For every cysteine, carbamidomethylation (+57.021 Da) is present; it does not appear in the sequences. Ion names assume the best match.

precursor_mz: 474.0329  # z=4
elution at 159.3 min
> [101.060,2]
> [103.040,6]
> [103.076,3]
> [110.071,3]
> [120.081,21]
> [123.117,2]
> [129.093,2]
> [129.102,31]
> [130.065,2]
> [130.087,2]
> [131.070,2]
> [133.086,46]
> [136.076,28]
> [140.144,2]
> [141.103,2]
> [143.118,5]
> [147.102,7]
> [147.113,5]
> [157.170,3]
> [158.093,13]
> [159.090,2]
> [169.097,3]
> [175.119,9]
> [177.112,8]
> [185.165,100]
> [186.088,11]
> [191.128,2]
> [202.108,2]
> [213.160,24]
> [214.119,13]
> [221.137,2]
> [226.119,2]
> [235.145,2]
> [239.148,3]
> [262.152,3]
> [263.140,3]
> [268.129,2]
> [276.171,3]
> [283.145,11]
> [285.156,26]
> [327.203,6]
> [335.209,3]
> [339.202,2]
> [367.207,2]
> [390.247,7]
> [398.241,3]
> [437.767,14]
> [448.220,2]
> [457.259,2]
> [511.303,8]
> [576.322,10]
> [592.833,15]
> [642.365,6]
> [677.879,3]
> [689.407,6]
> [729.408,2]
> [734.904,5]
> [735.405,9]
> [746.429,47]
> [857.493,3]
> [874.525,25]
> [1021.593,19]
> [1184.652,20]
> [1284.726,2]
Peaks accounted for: 175.119 (y1), 262.152 (y2), 390.247 (y3), 576.322 (y4), 689.407 (y5), 746.429 (y6), 874.525 (y7), 437.767 (y7²⁺), 1021.593 (y8), 511.303 (y8²⁺), 1184.652 (y9), 592.833 (y9²⁺), 642.365 (y10²⁺), 677.879 (y11²⁺), 734.904 (y12²⁺), 213.160 (b2), 158.093 (y1-NH3), 729.408 (y6-NH3), 857.493 (y7-NH3), 185.165 (a2), 186.088 (internal-NA), 214.119 (internal-VN), 235.145 (internal-VY-CO), 263.140 (internal-VY), 276.171 (internal-FK), 285.156 (internal-VNA), 327.203 (internal-LVN), 398.241 (internal-LVNA), 448.220 (internal-NAVY), 120.081 (imm. F), 136.076 (imm. Y), 159.090 (imm. W), 735.405 (y12²⁺ 13C)
Candidate: LVLVNAVYFKGLWKSR [confident]
Modified residues: none
Formula: C92H145N23O20
Monoisotopic mass: 1892.1036 Da
Mass error: -0.6 ppm
Protein match: Glia-derived nexin (SERPINE2, P07093)
Position in protein: 181-196
Measured neutral mass: 1892.102 Da
Order not shown by the fragments: L1-V2, L3-V4

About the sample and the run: The material is from Homo sapiens. Proteome profiling of primary human dermal fibroblasts and endothelial cells stimulated with interleukin 1-beta, fractionated into secreted, cytoplasmic and nuclear proteins, to define cell type-specific inflammatory signatures. This dataset holds the nuclear protein fraction of stimulated fibroblasts only. Sample details: material: fibroblast cells; treatment: interleukin 1-beta; extract: nuclear protein fraction; method: data-dependent LC-MS/MS, Q Exactive, label-free. The proteins had been digested by trypsin. Fragmented using HCD.